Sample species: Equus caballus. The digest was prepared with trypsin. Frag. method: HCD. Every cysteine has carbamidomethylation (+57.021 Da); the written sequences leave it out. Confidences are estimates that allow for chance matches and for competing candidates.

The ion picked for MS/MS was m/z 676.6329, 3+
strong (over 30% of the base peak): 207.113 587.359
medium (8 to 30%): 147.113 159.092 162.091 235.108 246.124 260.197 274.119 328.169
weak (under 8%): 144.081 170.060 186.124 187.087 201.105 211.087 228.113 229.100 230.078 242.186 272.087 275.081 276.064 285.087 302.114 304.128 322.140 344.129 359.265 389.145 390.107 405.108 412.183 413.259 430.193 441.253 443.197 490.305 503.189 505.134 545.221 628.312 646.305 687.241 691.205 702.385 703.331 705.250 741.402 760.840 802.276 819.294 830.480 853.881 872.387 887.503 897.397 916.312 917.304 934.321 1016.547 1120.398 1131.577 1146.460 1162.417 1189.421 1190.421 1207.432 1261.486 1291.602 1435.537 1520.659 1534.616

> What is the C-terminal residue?
That is lysine (K).

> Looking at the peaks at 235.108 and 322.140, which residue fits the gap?
The separation is 87.032, consistent with serine (S) at residue mass 87.032.

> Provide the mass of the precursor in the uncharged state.
2026.877 Da, obtained as 3 × (m/z − 1.00728).

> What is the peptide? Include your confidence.
SFSWDNCDEGKDPMVLK
Probability correct: 99%
Also possible: n/a

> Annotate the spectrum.
y1 at 147.113, W immonium at 159.092, int. GK at 186.124, int. PM-CO at 201.105, a2 at 207.113, int. PM at 229.100, int. DN at 230.078, b2 at 235.108, y2-H2O at 242.186, int. SW-CO at 246.124, y2 at 260.197, int. SW at 274.119, int. NC at 275.081, int. CD at 276.064, int. WD at 302.114, b3-H2O at 304.128, b3 at 322.140, int. PMV at 328.169, int. DPM at 344.129, y3 at 359.265, int. SWD at 389.145, int. DNC at 390.107, int. CDE at 405.108, int. DEGK at 430.193, int. PMVL at 441.253, int. DPMV at 443.197, y4 at 490.305, int. SWDN at 503.189, int. DNCD at 505.134, y5 at 587.359, y11²⁺ at 646.305, y6 at 702.385, y12²⁺ at 703.331, y13²⁺ at 760.840, y7 at 830.480, y14²⁺ at 853.881, y8 at 887.503, y15²⁺ at 897.397, y9 at 1016.547, y10 at 1131.577, y11 at 1291.602, y13 at 1520.659

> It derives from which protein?
GM2 activator protein (GM2A, Q3S4D6), residues 33 to 49.

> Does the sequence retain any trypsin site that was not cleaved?
Missed cleavages: 1; C-terminal to K11.